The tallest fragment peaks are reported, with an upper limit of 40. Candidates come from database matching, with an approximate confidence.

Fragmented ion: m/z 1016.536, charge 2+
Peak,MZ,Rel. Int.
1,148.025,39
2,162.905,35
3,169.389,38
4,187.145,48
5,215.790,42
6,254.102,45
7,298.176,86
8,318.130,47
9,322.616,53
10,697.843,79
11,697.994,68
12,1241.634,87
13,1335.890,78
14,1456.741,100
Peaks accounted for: y10 (1241.63), y12 +SQ (1456.74), b3-H2O (298.18), a2 (187.15)
Top candidate: ITTIFSQINILDFEYSK
Conf.: 60%
Alternatives: none close
Neutral mass: 2031.057 Da

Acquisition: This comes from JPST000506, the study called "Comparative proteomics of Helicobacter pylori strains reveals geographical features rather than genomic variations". Sample conditions: organism: Helicobacter pylori. Digestion protease: trypsin.